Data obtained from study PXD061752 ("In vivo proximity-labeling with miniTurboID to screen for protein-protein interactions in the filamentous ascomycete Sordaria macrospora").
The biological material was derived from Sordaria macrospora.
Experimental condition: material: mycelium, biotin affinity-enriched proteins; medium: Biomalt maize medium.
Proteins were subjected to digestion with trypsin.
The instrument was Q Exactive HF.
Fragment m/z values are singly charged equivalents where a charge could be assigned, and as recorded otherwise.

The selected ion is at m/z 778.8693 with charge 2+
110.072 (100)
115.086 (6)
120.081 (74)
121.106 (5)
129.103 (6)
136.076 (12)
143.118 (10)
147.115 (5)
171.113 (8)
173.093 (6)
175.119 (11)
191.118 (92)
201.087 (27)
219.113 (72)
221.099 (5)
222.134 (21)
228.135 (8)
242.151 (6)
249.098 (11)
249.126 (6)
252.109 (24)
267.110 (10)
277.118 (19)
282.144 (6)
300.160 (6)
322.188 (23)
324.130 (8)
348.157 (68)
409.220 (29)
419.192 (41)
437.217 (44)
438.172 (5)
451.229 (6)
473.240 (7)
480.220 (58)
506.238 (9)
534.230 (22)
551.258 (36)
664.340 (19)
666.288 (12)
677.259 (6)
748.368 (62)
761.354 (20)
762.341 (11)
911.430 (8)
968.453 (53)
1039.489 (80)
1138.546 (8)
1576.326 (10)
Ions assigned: [(120.08, "imm. F"), (136.08, "imm. Y"), (143.12, "internal-AV-CO"), (171.11, "internal-AV"), (173.09, "internal-EA-CO"), (175.12, "y1"), (191.12, "a2"), (201.09, "internal-EA"), (219.11, "b2"), (228.14, "internal-VAG"), (242.15, "internal-AVA"), (249.13, "internal-FE-CO"), (277.12, "internal-FE"), (322.19, "y2"), (348.16, "b3"), (419.19, "b4"), (451.23, "y3"), (748.37, "y6"), (911.43, "y7"), (968.45, "y8"), (1039.49, "y9"), (1138.55, "y10")]
Possible identities:
1. AFEAVAGYPAEEFR 99%
Mods: none; Molecular formula: C72H101N17O22; Intensity explained: 58%; Backbone bonds with an ion: 10 of 13; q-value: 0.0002; Protein match: Elongation of fatty acids protein (SMACR_06641, A0A8S8ZIG4); Location: 33-46; Stretches of unproven order: A1-F2, P9-E11